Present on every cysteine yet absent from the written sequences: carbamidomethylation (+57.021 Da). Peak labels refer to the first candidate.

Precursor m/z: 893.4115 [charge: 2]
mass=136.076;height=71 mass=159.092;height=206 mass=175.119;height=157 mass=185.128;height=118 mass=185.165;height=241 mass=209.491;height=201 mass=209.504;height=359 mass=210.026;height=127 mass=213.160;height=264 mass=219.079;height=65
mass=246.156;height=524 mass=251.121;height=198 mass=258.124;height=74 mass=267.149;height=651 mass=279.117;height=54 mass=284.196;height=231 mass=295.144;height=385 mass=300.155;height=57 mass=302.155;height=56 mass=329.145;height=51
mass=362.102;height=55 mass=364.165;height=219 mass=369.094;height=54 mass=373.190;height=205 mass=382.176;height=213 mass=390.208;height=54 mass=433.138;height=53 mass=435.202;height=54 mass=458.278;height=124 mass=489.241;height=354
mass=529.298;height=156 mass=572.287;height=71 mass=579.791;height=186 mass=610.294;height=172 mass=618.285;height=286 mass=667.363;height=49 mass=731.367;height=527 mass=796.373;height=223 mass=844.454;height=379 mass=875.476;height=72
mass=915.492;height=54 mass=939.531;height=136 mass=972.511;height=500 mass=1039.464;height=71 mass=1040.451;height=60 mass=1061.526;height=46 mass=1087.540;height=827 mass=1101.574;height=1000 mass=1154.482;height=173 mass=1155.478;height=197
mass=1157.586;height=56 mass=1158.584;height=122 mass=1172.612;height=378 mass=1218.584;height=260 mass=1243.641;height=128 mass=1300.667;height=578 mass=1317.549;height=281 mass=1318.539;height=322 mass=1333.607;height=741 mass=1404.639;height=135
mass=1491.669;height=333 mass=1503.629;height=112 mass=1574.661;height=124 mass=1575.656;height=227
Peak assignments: y1 at 175.119, AI internal at 185.128, y2 at 246.156, a2 at 267.149, b2 at 295.144, LEG internal at 300.155, N[+0.9840]MD internal at 362.102, b3-H2O at 364.165, b3 at 382.176, AN[+0.9840]MD internal at 433.138, b4-H2O at 435.202, y5 at 489.241, y6 at 618.285, y7 at 731.367, y8 at 844.454, y9 at 915.492, y10 at 972.511, y11 at 1087.540, y12 at 1218.584, y13 at 1333.607, y14 at 1404.639, y15 at 1491.669
ID: FFSAN[+0.9840]MDGAILEGADAR
Reliability: 99%
Molecular formula: C77H116N20O27S; Calculated monoisotopic mass: 1784.8039 Da; Precursor mass error: +2.5 ppm; Share of listed intensity explained: 48%; Bonds covered: 13 of 16; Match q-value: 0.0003; From protein: Sll0274 protein (sll0274, P74392); Protein positions: 106-122; Measured neutral mass: 1784.808 Da; Residues the ladder does not order: G13-D15

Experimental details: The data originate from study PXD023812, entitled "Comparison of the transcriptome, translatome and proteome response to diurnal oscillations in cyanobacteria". The sample analysed here came from Synechocystis sp. PCC 6803 substr. GT-I. Digestion enzyme: trypsin. Measured on Q Exactive HF (HCD).